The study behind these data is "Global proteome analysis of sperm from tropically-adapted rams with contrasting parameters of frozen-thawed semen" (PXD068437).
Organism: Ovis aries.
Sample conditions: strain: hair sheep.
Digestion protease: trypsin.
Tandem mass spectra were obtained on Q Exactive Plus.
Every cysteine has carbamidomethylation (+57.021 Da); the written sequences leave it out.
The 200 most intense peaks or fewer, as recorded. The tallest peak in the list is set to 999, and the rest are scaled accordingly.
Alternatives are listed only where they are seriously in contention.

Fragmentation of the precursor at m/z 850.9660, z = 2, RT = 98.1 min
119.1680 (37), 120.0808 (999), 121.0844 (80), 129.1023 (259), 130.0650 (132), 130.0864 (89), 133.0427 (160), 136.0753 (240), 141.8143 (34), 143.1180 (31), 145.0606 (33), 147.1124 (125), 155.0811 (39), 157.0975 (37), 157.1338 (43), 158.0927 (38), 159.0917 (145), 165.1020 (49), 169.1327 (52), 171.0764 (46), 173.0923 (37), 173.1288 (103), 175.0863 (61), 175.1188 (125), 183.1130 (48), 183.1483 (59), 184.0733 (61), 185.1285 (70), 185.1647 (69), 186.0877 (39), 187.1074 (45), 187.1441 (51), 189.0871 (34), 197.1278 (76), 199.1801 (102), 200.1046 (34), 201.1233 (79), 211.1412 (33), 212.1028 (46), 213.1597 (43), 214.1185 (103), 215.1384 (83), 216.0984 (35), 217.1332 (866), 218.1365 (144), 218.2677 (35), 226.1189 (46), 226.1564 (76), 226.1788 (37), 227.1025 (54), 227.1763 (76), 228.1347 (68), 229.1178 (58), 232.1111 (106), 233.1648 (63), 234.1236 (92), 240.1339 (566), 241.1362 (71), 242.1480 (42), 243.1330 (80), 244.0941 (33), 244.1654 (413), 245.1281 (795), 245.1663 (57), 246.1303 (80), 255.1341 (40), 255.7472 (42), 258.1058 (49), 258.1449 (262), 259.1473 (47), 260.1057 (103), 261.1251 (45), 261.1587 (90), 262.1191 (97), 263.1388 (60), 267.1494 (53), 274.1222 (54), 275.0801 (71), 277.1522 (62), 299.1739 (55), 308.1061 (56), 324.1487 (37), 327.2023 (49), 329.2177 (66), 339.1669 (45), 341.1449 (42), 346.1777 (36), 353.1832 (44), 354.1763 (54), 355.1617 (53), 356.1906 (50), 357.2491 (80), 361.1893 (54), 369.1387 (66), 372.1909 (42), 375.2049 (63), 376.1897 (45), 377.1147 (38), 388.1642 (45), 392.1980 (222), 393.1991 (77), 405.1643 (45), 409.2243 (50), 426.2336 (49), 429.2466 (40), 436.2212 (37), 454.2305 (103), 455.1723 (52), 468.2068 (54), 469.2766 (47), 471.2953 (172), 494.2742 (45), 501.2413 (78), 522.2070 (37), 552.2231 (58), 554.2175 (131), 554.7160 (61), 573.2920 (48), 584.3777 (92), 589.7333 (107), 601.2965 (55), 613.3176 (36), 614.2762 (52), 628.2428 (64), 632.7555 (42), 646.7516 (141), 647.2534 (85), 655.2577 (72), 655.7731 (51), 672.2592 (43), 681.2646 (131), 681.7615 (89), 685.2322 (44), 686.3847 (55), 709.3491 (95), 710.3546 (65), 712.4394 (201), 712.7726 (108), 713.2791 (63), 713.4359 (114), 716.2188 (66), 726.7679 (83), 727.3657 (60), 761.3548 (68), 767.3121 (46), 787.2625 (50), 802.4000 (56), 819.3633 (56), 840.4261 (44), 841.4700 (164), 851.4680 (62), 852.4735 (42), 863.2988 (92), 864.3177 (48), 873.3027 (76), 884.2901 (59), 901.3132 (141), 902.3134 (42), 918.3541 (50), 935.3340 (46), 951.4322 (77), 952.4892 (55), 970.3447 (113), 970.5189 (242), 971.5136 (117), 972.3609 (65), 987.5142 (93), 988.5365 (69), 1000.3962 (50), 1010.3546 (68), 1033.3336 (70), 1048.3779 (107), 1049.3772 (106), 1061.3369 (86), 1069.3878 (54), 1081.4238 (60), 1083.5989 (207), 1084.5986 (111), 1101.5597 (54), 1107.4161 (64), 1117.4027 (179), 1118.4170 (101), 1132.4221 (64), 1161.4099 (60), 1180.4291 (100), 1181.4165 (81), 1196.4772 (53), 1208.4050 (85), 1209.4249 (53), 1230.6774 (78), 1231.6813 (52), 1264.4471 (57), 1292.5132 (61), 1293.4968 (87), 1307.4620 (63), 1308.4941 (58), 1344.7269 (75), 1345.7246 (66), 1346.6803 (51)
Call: GSLVNFLEEGAINLPK
How sure: 99%
Formula: C77H125N19O24; Explained intensity: 29%; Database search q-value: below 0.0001; From protein: Fibronectin type III domain containing 8 (FNDC8, A0AC11C2K9); Protein positions: 56-71; Protein's organism: Ovis aries; Precursor neutral mass: 1699.917 Da
Interpreted peaks:
imm F: 120.0808
b3-H2O: 240.1339
y2: 244.1654
b3: 258.1449
y1-H2O: 129.1023
y9: 970.5189
y10: 1083.5989
y7: 712.4394
y4: 471.2953
y8: 841.4700
y1: 147.1124
y9 isotope: 971.5136
y10 isotope: 1084.5986
b5-NH3: 454.2305
y5: 584.3777
y1-NH3: 130.0864
imm F isotope: 121.0844
y3: 357.2491
y11: 1230.6774
y2-H2O: 226.1564
y12: 1344.7269
b3-H2O isotope: 241.1362
y12 isotope: 1345.7246
int. NFL: 375.2049
y2 isotope: 245.1663
int. AIN: 299.1739
b6-NH3: 601.2965
int. VNF: 361.1893
y11 isotope: 1231.6813
int. GAIN: 356.1906
int. LVN: 327.2023
b3 isotope: 259.1473
int. GAI: 242.1480
b2: 145.0606